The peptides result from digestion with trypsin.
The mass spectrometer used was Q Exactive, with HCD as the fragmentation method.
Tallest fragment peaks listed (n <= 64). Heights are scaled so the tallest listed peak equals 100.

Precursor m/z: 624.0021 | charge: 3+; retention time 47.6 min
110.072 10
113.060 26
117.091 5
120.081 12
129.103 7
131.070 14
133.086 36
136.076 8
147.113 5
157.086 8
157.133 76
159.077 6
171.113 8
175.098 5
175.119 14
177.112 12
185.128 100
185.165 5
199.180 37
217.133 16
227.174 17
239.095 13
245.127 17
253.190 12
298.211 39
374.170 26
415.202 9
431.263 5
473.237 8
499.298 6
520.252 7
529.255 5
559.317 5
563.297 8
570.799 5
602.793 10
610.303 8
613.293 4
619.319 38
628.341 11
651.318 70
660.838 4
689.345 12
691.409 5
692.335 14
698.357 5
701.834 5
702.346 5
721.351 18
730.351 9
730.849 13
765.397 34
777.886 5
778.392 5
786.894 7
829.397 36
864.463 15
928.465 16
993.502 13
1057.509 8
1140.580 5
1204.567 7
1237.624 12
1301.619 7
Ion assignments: 175.119 is y1 | 563.297 is y4 | 692.335 is y5 | 829.397 is y6 | 415.202 is y6^2 | 928.465 is y7 | 1057.509 is y8 | 529.255 is y8^2 | 1204.567 is y9 | 602.793 is y9^2 | 1301.619 is y10 | 651.318 is y10^2 | 701.834 is y11^2 | 730.351 is y12^2 | 786.894 is y13^2 | 185.128 is b2 | 298.211 is b3 | 499.298 is y4-CH4SO | 628.341 is y5-CH4SO | 765.397 is y6-CH4SO | 864.463 is y7-CH4SO | 993.502 is y8-CH4SO | 520.252 is y8-H2O^2 | 1140.580 is y9-CH4SO | 1237.624 is y10-CH4SO | 619.319 is y10-CH4SO^2 | 698.357 is y12-CH4SO^2 | 721.351 is y12-H2O^2 | 777.886 is y13-H2O^2 | 157.133 is a2 | 159.077 is int(GT) | 171.113 is int(LG) | 199.180 is int(LL-CO) | 217.133 is int(PF-CO) | 227.174 is int(LL) | 245.127 is int(PF) | 374.170 is int(PFE) | 473.237 is int(PFEV) | 110.072 is H immonium | 120.081 is F immonium | 730.849 is y12^2 iso1 | 778.392 is y13-H2O^2 iso1
Match: ALLLGTPFEVHEQM(ox)IR [very high]
Mods: oxidation on M14 | Molecular formula: C84H136N22O24S | Theoretical neutral mass: 1868.9819 Da | Explained intensity: 79% | Bonds covered: 12 of 15 | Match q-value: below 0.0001 | Measured neutral mass: 1868.984 Da | Residues whose order the peaks leave open: A1-L2, Q13-I15